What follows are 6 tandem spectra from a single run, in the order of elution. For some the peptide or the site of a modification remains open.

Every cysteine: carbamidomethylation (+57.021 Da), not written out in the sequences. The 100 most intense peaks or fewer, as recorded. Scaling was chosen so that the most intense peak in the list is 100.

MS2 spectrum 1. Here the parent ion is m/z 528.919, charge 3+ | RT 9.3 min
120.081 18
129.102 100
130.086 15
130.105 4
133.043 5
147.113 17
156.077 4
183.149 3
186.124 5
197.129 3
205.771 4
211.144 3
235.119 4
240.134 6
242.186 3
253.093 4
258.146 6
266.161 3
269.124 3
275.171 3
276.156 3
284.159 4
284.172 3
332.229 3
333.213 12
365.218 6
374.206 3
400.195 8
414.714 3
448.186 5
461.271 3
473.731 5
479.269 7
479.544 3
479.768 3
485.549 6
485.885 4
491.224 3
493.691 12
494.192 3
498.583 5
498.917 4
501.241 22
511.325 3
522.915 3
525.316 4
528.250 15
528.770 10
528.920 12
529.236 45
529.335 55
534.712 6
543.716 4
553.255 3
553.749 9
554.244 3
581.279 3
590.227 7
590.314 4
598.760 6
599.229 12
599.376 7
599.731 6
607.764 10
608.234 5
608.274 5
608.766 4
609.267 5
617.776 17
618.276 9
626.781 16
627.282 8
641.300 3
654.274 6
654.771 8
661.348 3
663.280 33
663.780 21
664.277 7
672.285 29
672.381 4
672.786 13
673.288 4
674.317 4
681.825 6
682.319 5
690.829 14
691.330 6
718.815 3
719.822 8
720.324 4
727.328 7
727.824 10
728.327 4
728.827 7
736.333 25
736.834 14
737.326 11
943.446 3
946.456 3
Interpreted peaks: 129.102 = y1-H2O+, 130.086 = y1-NH3+, 130.105 = y1-H2O+ isotope, 133.043 = immonium C(cam), 147.113 = y1+, 242.186 = b2+, 258.146 = y2-H2O+, 276.156 = y2+, 491.224 = y11+++, 493.691 = b7++, 494.192 = b7++ isotope, 522.915 = parent-H2O+++, 528.920 = parent+++, 598.760 = b9++, 599.376 = y5+, 607.764 = y9++, 663.280 = y10-H2O++, 663.780 = y10-H2O++ isotope, 664.277 = y10-H2O++ 2nd isotope, 672.285 = y10++, 672.786 = y10++ isotope, 673.288 = y10++ 2nd isotope, 719.822 = b11++, 720.324 = b11++ isotope, 727.328 = y11-H2O++, 727.824 = y11-NH3++, 728.327 = y11-NH3++ isotope, 736.333 = y11++, 736.834 = y11++ isotope
ID: LKECCEKPLLEK plus a calcium ion in place of two protons (+37.947 Da), site not determined (0.90)

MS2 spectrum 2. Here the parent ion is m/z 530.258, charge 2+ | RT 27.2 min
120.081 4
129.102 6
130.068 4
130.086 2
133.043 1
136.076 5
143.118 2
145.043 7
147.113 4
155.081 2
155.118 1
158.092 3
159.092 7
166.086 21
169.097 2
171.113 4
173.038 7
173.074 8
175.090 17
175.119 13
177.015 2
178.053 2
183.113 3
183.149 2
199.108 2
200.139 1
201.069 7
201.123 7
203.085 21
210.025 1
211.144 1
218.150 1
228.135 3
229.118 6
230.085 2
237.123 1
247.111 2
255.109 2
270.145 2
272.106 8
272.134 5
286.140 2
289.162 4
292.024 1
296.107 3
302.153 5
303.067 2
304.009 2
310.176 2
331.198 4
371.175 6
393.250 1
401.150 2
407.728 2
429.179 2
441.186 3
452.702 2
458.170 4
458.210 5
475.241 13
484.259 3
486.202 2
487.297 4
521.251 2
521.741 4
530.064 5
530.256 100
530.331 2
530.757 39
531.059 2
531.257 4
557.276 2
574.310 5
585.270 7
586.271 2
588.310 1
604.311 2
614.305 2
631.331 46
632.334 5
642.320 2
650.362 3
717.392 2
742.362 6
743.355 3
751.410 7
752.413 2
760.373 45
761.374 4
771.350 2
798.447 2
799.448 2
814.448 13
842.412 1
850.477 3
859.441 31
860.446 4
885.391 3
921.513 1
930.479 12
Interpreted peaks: nothing assigned
ID: no reliable match

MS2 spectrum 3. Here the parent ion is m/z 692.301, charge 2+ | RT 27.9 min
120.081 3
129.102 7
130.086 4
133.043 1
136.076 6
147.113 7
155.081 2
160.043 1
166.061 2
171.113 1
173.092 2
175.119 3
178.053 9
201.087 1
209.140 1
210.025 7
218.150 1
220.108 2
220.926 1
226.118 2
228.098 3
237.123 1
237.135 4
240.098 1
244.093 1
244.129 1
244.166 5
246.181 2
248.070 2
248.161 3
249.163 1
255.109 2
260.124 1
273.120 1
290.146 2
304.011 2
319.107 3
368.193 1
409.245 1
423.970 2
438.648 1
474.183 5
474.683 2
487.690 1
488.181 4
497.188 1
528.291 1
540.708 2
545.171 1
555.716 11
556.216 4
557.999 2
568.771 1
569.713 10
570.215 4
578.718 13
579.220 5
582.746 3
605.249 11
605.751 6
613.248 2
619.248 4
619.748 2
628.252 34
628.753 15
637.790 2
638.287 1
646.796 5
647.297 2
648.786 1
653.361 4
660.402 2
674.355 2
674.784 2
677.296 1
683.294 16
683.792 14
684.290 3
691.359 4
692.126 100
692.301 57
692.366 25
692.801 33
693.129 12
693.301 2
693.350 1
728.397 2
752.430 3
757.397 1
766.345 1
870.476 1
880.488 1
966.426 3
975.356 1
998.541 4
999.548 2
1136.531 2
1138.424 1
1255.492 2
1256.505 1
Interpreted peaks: 129.102 = y1-H2O+, 130.086 = y1-NH3+, 133.043 = immonium C(cam), 136.076 = immonium Y, 147.113 = y1+, 246.181 = y2+, 248.070 = b2+, 319.107 = b3+, 409.245 = y3+, 568.771 = y10++, 648.786 = y11++, 683.294 = parent-H2O++, 683.792 = parent-H2O++ isotope, 684.290 = parent-H2O++ 2nd isotope, 692.301 = parent++, 692.801 = parent++ isotope, 693.301 = parent++ 2nd isotope, 728.397 = y6+, 966.426 = y8+, 975.356 = b9+, 1136.531 = y10+, 1138.424 = b10+
ID: SCAVAEYGVYVK and a calcium ion in place of two protons (+37.947 Da), position not fixed by the fragments (0.75)

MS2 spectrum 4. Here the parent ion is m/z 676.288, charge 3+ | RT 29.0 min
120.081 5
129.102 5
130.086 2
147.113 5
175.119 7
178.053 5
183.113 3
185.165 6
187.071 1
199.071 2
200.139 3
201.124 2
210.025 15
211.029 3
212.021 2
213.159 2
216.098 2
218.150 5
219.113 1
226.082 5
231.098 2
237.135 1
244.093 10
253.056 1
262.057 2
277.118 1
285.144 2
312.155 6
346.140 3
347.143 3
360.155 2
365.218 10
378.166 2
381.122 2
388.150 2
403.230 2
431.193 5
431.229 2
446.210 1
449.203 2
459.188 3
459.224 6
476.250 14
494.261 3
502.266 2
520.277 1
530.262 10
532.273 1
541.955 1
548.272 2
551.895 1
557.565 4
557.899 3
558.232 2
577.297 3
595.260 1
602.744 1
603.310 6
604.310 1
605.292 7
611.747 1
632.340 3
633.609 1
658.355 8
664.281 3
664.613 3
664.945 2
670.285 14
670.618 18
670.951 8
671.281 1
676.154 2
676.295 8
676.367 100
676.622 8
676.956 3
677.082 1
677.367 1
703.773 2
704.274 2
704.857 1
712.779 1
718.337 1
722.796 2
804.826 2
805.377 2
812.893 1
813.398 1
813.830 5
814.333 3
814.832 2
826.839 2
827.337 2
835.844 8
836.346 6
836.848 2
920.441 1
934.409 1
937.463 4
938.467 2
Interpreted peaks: 175.119 = y1+, 216.098 = a2+, 226.082 = b2-H2O+, 244.093 = b2+, 403.230 = y3+, 532.273 = y4+, 557.565 = y15+++, 557.899 = y15+++ isotope, 558.232 = y15+++ 2nd isotope, 595.260 = y16+++, 603.310 = y5+, 604.310 = y5+ isotope, 670.285 = parent-H2O+++, 670.618 = parent-H2O+++ isotope, 670.951 = parent-H2O+++ 2nd isotope, 671.281 = parent-H2O+++ 3rd isotope, 718.337 = y6+, 826.839 = y15-H2O++, 827.337 = y15-H2O++ isotope, 835.844 = y15++, 836.346 = y15++ isotope, 836.848 = y15++ 2nd isotope, 934.409 = y8+
ID: ENLPENVTASESDAEVER, carrying a calcium ion in place of two protons (+37.947 Da) at an undetermined site (0.90)

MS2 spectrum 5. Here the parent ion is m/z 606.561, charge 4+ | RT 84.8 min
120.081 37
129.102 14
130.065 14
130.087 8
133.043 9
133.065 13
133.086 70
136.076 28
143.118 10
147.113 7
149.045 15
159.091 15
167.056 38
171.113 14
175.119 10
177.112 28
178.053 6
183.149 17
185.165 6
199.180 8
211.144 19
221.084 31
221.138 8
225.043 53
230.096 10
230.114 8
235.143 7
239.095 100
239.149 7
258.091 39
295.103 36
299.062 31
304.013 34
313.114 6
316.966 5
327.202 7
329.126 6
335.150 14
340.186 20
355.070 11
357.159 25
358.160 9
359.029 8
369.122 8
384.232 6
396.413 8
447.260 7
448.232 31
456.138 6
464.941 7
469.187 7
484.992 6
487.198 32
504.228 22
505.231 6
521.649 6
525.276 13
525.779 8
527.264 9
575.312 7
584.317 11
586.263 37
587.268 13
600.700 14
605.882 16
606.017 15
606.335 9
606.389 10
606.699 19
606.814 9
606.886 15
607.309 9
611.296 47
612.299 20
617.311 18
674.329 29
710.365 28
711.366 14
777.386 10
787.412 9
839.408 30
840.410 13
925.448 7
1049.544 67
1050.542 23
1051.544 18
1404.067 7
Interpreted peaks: 120.081 = immonium F, 133.043 = immonium C(cam), 136.076 = immonium Y, 143.118 = a2+, 171.113 = b2+, 175.119 = y1+, 329.126 = internal-APC, 335.150 = y2+, 340.186 = internal-PLE, 357.159 = internal-PCV, 358.160 = internal-PCV isotope, 448.232 = y3+, 487.198 = internal-PCTQ, 504.228 = internal-PCVF, 505.231 = internal-PCVF isotope, 525.276 = y8++, 525.779 = y8++ isotope, 527.264 = b5+, 586.263 = internal-PCTQV, 587.268 = internal-PCTQV isotope, 611.296 = y4+, 612.299 = y4+ isotope, 617.311 = internal-PCVFI, 674.329 = b6+, 710.365 = y5+, 711.366 = y5+ isotope, 787.412 = b7+, 839.408 = y6+, 840.410 = y6+ isotope, 1049.544 = y8+, 1050.542 = y8+ isotope, 1051.544 = y8+ 2nd isotope
ID: VAPCVFIPCTQVPLEVYLCR at M+2 (0.99)
Bonds covered: 11 of 19

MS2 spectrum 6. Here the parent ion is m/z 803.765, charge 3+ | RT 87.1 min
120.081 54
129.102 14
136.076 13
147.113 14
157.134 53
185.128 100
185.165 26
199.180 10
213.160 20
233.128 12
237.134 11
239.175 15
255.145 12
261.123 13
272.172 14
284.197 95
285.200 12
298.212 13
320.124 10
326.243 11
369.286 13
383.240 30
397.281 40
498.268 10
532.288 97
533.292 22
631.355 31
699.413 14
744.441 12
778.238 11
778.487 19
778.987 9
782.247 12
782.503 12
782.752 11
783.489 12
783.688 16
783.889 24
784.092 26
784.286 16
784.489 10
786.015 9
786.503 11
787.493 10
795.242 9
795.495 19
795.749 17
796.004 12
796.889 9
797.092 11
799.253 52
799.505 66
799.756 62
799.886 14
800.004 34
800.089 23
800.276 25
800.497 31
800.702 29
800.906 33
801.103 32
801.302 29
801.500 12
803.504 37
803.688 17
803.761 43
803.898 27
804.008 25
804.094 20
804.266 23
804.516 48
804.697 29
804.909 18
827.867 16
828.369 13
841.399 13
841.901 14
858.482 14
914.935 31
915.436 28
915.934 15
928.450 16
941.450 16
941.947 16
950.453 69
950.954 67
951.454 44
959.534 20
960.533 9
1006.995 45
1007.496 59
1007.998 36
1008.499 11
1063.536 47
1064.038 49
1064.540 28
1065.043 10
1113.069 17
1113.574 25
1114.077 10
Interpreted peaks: nothing assigned
ID: none found

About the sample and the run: Sample source (organism): Homo sapiens. Conditions of this sample: material: oocyte (single cell); time: metaphase II; treatment: in vivo maturation. Peptides were produced with trypsin as the protease. Fragmentation by HCD; spectra measured on Q Exactive HF.